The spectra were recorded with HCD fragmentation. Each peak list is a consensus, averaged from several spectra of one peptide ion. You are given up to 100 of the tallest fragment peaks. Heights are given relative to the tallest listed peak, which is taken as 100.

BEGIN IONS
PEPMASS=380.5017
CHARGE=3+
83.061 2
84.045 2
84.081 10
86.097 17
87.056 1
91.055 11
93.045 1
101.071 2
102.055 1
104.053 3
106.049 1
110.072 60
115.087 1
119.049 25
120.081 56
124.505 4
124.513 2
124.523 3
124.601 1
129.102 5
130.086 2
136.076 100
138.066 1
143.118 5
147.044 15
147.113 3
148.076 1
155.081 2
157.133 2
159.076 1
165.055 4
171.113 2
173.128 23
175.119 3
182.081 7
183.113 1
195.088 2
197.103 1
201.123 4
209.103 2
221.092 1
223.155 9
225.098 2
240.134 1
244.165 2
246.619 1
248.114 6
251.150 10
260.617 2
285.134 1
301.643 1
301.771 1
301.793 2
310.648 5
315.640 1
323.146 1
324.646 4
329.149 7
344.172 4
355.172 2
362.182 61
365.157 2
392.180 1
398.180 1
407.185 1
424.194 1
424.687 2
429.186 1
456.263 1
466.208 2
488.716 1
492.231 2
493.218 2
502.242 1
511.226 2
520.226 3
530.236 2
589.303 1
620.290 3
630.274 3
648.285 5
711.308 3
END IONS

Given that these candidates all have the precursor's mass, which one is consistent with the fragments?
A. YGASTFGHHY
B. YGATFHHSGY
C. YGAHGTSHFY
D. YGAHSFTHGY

Candidate C. b and y ions with a match: 4 for A, 4 for B, 8 for C and 6 for D.

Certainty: 99%
Identified fragments: 136.076 [immonium Y] | 110.072 [immonium H] | 120.081 [immonium F] | 329.149 [y2] | 182.081 [y1] | 711.308 [y6] | 225.098 [internal-SH] | 424.687 [y7^2+] | 209.103 [internal-AH] | 466.208 [y3] | 195.088 [internal-HG] | 488.716 [y9^2+] | 159.076 [internal-GT] | 323.146 [internal-GAHG] | 285.134 [internal-HF] | 197.103 [internal-SH-CO] | 221.092 [b2] | 429.186 [b4]